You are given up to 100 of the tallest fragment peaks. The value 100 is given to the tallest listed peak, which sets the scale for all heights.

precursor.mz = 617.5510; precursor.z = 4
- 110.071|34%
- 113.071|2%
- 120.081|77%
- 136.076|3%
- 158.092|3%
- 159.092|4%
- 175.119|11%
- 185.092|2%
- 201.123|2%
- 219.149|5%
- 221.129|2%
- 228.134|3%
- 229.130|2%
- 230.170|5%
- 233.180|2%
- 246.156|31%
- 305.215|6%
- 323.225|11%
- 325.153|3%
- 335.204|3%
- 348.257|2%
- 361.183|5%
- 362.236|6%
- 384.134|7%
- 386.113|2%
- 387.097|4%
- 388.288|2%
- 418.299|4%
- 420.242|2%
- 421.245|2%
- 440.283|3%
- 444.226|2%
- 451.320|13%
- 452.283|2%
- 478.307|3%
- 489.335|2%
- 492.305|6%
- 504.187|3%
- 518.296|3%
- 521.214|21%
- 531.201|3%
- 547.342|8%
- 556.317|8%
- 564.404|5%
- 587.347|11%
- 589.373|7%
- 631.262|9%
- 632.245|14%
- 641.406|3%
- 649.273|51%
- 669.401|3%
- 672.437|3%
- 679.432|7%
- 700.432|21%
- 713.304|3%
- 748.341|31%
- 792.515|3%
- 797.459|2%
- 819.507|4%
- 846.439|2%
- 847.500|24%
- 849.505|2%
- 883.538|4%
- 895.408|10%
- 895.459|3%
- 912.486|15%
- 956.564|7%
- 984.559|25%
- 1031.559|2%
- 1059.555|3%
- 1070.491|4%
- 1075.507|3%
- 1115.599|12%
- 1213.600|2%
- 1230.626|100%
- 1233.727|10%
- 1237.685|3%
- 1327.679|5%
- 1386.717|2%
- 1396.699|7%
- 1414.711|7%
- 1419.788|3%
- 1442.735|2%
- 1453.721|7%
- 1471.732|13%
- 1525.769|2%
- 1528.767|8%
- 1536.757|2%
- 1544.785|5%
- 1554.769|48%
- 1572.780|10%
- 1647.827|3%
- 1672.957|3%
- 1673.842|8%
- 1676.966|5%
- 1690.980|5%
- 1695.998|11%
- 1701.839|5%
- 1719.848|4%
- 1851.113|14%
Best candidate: (+304.21)-GPQLFHMDPSGTFVQC(+57.02)DAR - secure, 99%
Chemical formula: C101[13C]7H164N28[15N]2O32S2; Error: +0.2 ppm; Organism: Rattus norvegicus; Precursor neutral mass: 2466.175 Da
Identified fragments: 110.071 [Imm-H] | 120.081 [Imm-F] | 158.092 [y1-NH3] | 175.119 [y1] | 185.092 [int. PS] | 228.134 [int. VQ] | 229.130 [y2-NH3] | 246.156 [y2] | 305.215 [whole tag] | 361.183 [y3] | 362.236 [b1] | 384.134 [int. HMD] | 504.187 [y4-NH3] | 521.214 [y4] | 531.201 [int. FHMD] | 587.347 [b3] | 631.262 [y5-H2O] | 632.245 [y5-NH3] | 649.273 [y5] | 672.437 [a4] | 700.432 [b4] | 748.341 [y6] | 819.507 [a5] | 847.500 [b5] | 895.408 [y7] | 956.564 [a6] | 984.559 [b6] | 1115.599 [b7] | 1213.600 [b8-NH3] | 1230.626 [b8] | 1327.679 [b9] | 1386.717 [a10] | 1396.699 [b10-H2O] | 1414.711 [b10] | 1453.721 [b11-H2O] | 1471.732 [b11] | 1544.785 [a12] | 1554.769 [b12-H2O] | 1572.780 [b12] | 1701.839 [b13-H2O] | 1719.848 [b13]

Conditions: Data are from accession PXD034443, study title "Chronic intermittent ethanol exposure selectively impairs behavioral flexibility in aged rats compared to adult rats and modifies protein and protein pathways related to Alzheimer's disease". organism=Rattus norvegicus. Sample conditions: material: hippocampus; time: young adult (8 weeks old at start); tmt mix: ethanol gavage and water gavage rats; fraction: 5. The digesting enzyme was trypsin. Data were collected on Q Exactive HF.